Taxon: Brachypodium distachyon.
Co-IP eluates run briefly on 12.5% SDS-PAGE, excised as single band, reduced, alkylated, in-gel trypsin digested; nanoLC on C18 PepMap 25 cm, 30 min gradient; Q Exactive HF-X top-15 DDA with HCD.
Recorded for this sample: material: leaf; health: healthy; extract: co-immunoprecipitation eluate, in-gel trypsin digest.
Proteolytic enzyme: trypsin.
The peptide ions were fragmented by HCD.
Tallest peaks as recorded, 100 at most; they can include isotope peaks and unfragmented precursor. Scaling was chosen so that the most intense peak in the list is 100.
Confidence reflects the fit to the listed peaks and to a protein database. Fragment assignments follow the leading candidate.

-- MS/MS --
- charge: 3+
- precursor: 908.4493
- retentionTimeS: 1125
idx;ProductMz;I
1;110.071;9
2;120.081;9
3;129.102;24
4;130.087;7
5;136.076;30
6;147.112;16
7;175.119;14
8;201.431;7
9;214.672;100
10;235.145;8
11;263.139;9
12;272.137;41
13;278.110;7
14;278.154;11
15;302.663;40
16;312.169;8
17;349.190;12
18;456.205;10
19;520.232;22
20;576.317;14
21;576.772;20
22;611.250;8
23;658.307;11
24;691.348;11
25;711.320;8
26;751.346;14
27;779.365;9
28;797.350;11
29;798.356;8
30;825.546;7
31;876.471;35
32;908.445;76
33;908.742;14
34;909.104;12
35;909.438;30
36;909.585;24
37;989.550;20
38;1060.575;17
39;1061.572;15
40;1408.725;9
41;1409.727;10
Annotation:
110.071,immonium H
129.102,y1-H2O
130.087,y1-NH3
136.076,immonium Y
147.112,y1
272.137,b2
278.154,y2
349.190,y3
456.205,b8(2+)
520.232,b9(2+)
576.317,y5
576.772,b10(2+)
611.250,b5
658.307,b11(2+)
691.348,y6
797.350,b7
798.356,b7+i
876.471,y8
908.445,prec(3+)
989.550,y9
1060.575,y10
1061.572,y10+i
1408.725,y13
1409.727,y13+i
Best match: RDHSDVSNQLYANYAIGKDVQAMK, probability 99%
Theoretical neutral mass: 2722.3133 Da
Precursor mass error: +4.7 ppm
Explained intensity: 58%
Bond coverage: 15 of 23
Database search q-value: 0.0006
Order taken from the database: R1-D2, H3-D5, V6-S7, A12-Y14, G17-K18, V20-Q21